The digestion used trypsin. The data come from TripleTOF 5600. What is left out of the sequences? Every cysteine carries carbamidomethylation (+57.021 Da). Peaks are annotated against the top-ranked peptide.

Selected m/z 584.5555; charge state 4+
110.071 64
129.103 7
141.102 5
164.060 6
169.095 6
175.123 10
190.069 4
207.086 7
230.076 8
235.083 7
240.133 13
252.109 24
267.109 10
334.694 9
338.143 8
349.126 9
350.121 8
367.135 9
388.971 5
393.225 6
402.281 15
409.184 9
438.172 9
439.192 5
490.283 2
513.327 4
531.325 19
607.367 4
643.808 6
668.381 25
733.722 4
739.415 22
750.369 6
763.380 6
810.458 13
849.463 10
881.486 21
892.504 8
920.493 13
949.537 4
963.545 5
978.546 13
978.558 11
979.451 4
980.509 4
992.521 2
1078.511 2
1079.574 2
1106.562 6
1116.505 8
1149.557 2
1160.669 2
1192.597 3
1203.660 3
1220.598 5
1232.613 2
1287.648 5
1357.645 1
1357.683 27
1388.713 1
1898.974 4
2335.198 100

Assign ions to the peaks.
| m/z | ion |
|---|---|
| 402.28 | y3 +VKR |
| 531.33 | y4 +E |
| 668.38 | y5 +H |
| 334.69 | y5 2+ |
| 739.42 | y6 +A |
| 810.46 | y7 +A |
| 881.49 | y8 +A |
| 978.55 | y9 +P |
| 949.54 | y19 2+ |
| 252.11 | b2 +HN |
| 367.14 | b3 +D |
| 438.17 | b4 +A |
| 1116.51 | b11 |
| 643.81 | b13 2+ +LG |
| 1357.65 | b14 +A |
| 763.38 | b16 2+ +PA |
| 235.08 | b2-NH3 |
| 349.13 | b3-H2O |
| 2335.20 | precursor |
| 141.10 | internal AP-CO |
| 169.10 | internal AP |
| 230.08 | internal ND |
| 240.13 | internal APA |
| 267.11 | internal HE |
| 338.14 | internal AHE |
| 409.18 | internal AAHE |
| 110.07 | Imm-H |

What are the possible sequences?
HNDAPGVRPGDLGAPAAAHEVKR 99%